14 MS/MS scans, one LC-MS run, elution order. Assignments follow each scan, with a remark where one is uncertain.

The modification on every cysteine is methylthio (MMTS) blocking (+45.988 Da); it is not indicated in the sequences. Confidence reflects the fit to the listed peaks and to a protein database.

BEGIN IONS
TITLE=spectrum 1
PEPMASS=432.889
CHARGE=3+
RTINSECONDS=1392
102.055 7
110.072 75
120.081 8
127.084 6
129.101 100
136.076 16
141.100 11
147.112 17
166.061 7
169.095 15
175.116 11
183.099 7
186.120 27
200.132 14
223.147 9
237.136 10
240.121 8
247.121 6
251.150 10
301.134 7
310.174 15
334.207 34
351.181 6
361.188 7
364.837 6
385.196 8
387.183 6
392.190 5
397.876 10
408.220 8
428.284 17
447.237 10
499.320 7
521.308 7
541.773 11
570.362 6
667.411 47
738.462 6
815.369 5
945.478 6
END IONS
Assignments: y1 +K 147.112; y2 +Y 310.174; y3 +H 447.237; y7 945.478; y8++ +H 541.773; b3 +NVH 351.181; y1-H2O 129.101; y6-NH3 815.369; a2 186.120; imm(E) 102.055; imm(H) 110.072; imm(Y) 136.076
Likeliest peptide: NVHLQQEHYK via the M+1 peak
Certainty: highly likely
Modifications: none
Explained intensity: 49%

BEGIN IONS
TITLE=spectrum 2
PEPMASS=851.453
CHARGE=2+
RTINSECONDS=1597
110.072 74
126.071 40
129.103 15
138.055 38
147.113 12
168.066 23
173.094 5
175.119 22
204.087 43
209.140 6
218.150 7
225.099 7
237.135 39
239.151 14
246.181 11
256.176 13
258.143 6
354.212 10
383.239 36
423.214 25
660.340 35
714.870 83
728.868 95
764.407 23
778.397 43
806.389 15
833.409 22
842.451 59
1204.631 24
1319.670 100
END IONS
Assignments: y1 +K 147.113; y2 +V 246.181; y3 +H 383.239; b2 +VR 256.176; b11 1204.631; b12 +D 1319.670; b12++ 660.340; b13++ +H 728.868; b14++ +V 778.397; y1-H2O 129.103; y13-H2O++ 714.870; b2-NH3 239.151; precursor-H2O++ 842.451; AT internal 173.094; HV-CO internal 209.140; HV internal 237.135; imm(H) 110.072
Likeliest peptide: VRHPATNTVVEDHVK
Certainty: more likely than not

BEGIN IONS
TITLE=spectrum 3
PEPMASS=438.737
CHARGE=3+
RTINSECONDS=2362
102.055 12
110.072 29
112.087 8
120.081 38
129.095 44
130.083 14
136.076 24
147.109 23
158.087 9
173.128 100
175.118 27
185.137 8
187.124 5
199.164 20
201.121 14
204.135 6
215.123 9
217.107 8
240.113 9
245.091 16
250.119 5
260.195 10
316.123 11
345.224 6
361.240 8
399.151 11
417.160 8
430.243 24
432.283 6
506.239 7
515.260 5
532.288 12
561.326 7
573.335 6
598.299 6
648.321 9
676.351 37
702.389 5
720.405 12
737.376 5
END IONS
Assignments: -
Likeliest peptide: no peptide assigned
Part of the spectrum fits: RFVEIGR, charge 2, m/z 438.76; its peaks: y1 175.118; y3 345.224; b4 532.288; y5 573.335; b6 702.389; y6 720.405

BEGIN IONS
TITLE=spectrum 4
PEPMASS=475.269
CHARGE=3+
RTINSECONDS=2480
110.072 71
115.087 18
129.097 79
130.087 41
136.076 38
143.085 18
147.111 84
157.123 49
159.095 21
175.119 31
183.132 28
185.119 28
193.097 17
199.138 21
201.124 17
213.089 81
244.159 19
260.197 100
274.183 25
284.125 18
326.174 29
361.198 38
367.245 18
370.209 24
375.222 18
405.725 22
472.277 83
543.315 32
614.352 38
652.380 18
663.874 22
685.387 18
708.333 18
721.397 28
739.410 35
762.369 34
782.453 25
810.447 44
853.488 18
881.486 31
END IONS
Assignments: y1 +K 147.111; y2 +L 260.197; y3 +D 375.222; y4 +P 472.277; y5 +A 543.315; y6 +A 614.352; y7 +A 685.387; y13++ 663.874; b3 +PLR 367.245; b6 +PTS 652.380; b7 +S 739.410; b7++ 370.209; b8 +A 810.447; b8++ 405.725; b9 +A 881.486; y1-NH3 130.087; b3-H2O++ 175.119; b7-H2O 721.397; a8 782.453; a9 853.488; PD internal 213.089; APD internal 284.125; PDL internal 326.174
Likeliest peptide: PLRPTSSAAAPDLK
Certainty: highly likely
Modifications: none
Explained intensity: 61%

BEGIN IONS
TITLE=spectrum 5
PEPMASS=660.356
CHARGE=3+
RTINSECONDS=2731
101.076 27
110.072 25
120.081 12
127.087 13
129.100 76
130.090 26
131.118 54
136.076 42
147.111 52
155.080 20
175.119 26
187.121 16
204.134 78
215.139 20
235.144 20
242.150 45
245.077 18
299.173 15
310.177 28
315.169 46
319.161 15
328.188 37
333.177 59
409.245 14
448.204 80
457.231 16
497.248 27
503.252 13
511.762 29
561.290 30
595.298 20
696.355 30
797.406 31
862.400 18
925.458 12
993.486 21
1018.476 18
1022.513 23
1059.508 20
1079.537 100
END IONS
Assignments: -
Likeliest peptide: unidentified

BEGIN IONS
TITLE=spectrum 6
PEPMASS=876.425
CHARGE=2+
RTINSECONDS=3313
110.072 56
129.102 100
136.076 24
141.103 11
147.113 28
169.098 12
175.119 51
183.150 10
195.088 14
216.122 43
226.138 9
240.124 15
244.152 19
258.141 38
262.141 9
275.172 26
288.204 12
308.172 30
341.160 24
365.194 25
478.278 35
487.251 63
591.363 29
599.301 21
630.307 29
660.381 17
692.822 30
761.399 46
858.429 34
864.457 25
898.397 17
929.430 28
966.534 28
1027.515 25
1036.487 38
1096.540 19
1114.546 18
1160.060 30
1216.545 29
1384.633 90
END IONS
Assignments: -
Likeliest peptide: no reliable match
Part of the spectrum fits: LGHGLLSGEYSKPASAEGEQQPDQK, charge 3, m/z 876.09; its peaks: y1 147.113; y2 275.172; b3 308.172; b4 365.194; b5 478.278; y4 487.251; b6 591.363; b9 864.457; y8 929.430; b10 1027.515; b11 1114.546; y11 1216.545; y13 1384.633

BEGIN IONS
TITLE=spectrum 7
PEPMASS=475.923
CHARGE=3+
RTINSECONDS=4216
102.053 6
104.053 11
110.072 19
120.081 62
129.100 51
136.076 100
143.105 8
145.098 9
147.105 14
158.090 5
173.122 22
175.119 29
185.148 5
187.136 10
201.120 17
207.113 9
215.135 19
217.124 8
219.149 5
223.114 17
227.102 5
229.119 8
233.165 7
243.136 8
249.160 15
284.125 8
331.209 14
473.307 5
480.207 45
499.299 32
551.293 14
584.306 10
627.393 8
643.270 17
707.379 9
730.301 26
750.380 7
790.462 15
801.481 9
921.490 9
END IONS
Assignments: y1 +R 175.119; y4 +PQV 499.299; y5 +K 627.393; y6 +Y 790.462; y7 +M 921.490; y1-NH3 158.090; a2 249.160; imm(M) 104.053; imm(Y) 136.076
Likeliest peptide: YLEVMYKPQVR
Certainty: highly likely
Modifications: none
Explained intensity: 32%
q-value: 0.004
Species: Gallus gallus
Likely interfering peptide: TAKPEGLSYCGVR, charge 3, m/z 476.23; its peaks: y3 331.209; y4 480.207; b6 584.306; y5 643.270; y6 730.301

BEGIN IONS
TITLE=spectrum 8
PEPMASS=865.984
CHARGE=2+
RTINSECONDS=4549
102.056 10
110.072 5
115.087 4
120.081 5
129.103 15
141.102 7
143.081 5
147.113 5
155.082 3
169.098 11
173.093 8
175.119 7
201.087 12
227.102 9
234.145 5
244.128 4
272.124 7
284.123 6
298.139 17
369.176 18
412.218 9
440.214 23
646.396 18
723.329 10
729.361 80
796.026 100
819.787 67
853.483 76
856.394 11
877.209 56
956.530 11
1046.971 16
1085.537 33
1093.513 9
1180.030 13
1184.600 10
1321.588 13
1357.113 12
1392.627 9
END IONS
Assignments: -
Likeliest peptide: none found

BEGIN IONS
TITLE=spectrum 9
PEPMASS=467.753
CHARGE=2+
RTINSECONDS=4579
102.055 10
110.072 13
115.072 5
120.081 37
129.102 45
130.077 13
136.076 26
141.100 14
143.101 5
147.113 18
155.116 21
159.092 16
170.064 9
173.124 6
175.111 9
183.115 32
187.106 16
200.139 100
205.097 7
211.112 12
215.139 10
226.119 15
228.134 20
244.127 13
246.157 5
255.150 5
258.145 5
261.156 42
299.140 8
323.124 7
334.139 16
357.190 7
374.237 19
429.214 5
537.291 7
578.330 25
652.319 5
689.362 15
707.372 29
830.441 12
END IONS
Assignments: y1 +K 147.113; y2 +N 261.156; y3 +L 374.237; y5 +GF 578.330; y6 +E 707.372; b2 +NL 228.134; y1-H2O 129.102; y2-NH3 244.127; y6-H2O 689.362; a2 200.139; GF internal 205.097; EGF internal 334.139; imm(E) 102.055; imm(F) 120.081
Likeliest peptide: NLEGFLNK
Certainty: highly likely
Modifications: none
Explained intensity: 58%
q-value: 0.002
Species: Gallus gallus

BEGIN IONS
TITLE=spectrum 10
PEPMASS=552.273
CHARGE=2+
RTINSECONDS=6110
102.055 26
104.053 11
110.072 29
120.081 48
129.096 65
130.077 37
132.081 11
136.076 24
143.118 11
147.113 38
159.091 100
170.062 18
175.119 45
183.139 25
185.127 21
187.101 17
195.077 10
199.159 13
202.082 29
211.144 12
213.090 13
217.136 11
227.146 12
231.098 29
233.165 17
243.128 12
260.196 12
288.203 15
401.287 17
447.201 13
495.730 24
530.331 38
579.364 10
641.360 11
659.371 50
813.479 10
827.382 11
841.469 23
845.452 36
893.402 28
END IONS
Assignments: y1 +R 175.119; y2 +I 288.203; y3 +L 401.287; y4 +E 530.331; y5 +E 659.371; y6 +W 845.452; y5-H2O 641.360; a1 102.055; a2 231.098; imm(W) 159.091
Likeliest peptide: EEWEELIR
Certainty: almost certain
Modifications: none
Explained intensity: 37%
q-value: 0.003
Species: Gallus gallus

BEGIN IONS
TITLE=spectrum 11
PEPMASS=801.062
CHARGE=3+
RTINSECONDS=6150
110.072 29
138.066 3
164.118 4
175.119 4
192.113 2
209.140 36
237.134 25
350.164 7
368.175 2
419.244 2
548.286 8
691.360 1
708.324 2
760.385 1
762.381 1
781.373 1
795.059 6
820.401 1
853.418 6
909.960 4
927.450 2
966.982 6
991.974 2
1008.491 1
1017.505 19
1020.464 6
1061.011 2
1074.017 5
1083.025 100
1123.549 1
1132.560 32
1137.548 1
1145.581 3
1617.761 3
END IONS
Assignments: -
Likeliest peptide: none found

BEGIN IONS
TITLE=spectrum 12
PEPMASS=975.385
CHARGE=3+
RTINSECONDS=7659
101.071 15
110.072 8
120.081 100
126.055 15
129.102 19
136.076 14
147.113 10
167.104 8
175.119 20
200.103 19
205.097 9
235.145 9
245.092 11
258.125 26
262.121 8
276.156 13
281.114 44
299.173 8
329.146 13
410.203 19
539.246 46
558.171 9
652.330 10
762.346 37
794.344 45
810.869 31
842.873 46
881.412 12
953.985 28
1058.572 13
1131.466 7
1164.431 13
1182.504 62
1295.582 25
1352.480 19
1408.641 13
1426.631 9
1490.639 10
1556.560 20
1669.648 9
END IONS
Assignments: -
Likeliest peptide: unassigned

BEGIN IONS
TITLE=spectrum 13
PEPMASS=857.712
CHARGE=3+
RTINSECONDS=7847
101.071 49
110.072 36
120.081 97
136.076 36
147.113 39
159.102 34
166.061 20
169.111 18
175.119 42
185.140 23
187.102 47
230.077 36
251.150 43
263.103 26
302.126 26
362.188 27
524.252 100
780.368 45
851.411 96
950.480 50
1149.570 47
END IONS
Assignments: -
Likeliest peptide: no peptide assigned

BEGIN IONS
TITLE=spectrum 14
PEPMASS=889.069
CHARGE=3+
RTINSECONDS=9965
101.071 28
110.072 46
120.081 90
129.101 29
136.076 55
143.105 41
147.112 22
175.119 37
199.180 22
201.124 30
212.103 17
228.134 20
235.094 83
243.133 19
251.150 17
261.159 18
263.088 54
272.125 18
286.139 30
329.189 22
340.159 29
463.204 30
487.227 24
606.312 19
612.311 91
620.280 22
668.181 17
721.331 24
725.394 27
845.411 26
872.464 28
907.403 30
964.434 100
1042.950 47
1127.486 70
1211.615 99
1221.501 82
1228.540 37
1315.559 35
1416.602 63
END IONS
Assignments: y1 +R 175.119; y3 +GP 329.189; y6 +PGE 612.311; y7 +L 725.394; y8 +F 872.464; y11 +PNQ 1211.615; y11++ 606.312; QNP internal 340.159; PMSF internal 463.204; PFQN internal 487.227; imm(Q) 101.071; imm(F) 120.081
Likeliest peptide: CQDPFQNPMSFLPNQFLPGEGPR
Certainty: highly likely
Modifications: only the fixed ones
Explained intensity: 33%
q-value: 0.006
Species: Gallus gallus

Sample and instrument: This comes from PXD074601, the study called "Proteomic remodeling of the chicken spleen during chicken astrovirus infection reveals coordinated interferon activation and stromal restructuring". Sample source (organism): Gallus gallus. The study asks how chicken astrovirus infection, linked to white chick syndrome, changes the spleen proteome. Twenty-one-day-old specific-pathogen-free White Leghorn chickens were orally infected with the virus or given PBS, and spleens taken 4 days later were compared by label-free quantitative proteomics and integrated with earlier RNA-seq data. Sample conditions: strain: specific-pathogen-free White Leghorn; material: spleen; time: 4 days post-infection. The enzyme used for digestion was trypsin. These spectra were measured on Q Exactive.